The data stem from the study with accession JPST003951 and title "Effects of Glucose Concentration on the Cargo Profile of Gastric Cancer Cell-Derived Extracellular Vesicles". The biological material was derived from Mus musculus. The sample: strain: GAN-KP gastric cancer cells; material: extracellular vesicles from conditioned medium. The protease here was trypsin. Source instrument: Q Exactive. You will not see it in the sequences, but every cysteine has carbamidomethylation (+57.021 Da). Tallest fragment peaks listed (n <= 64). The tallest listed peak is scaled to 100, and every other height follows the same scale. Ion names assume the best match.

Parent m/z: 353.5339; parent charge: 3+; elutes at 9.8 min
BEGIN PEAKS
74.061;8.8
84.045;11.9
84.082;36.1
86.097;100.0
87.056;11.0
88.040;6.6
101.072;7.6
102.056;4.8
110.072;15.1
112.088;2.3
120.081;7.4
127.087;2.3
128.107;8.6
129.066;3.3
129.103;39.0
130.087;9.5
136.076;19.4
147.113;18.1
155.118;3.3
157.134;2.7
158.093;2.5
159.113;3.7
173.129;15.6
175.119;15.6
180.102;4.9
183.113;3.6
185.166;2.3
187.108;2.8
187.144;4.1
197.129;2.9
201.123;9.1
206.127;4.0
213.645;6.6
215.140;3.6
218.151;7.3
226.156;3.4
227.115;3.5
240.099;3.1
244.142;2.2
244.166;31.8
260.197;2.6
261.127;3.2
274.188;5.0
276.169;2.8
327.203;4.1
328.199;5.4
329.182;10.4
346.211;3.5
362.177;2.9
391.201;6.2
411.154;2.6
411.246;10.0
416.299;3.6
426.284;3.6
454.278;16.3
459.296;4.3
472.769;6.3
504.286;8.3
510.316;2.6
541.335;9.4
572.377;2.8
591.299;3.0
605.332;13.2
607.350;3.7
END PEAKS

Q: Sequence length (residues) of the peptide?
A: 9 residues in total.

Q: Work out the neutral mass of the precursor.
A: Computed: 1057.580 Da. Method: (m/z − 1.00728) × 3.

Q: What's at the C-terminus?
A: K = lysine.

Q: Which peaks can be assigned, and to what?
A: {"y1": 147.113, "y1^2": 74.061, "y2": 218.151, "y3": 346.211, "y4": 459.296, "y5": 572.377, "y8^2": 472.769, "y1-H2O": 129.103, "y1-NH3": 130.087, "y2-NH3": 201.123, "y3-H2O": 328.199, "y3-NH3": 329.182, "a1": 87.056, "imm(E-H2O)": 84.045, "imm(K-NH3)": 84.082, "imm(L/I)": 86.097, "imm(D)": 88.040, "imm(Q)": 101.072, "imm(E)": 102.056}

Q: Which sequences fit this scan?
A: NEDKLLQAK, probability 99%

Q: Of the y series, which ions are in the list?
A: y1, y2, y3, y4, y5 and y8.

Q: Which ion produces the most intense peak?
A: The ion at m/z 86.097 is imm(L/I), corresponding to the immonium ion of leucine or isoleucine.